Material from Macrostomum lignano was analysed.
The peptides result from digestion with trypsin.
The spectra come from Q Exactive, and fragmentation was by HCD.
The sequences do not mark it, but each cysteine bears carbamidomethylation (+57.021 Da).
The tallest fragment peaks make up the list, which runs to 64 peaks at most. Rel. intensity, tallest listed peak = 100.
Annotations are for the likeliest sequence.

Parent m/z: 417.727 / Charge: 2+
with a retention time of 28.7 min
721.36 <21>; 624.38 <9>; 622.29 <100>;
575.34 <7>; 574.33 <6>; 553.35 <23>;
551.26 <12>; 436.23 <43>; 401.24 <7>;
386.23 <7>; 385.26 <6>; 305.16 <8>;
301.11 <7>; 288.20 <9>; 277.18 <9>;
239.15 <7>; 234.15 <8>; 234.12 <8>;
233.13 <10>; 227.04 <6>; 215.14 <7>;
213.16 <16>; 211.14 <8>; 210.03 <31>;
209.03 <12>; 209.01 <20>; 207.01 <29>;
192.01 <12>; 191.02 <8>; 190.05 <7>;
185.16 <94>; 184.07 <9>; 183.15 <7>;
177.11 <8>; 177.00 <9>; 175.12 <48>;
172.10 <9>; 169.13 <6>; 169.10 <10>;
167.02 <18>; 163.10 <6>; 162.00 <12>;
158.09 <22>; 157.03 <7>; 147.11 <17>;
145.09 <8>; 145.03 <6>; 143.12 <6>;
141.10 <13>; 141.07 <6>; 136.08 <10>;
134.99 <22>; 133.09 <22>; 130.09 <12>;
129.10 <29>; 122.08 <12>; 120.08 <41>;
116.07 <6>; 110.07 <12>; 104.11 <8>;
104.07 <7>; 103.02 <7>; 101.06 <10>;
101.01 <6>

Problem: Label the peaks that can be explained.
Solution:
y5 622.29
a2 185.16
y1 175.12
y3 436.23
immonium F 120.08
y1-NH3 158.09
y6 721.36
b2 213.16
y4 551.26
y2-NH3 305.16
internal ADN 301.11

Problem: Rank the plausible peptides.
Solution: LVADNFR, firm

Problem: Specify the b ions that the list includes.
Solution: b2.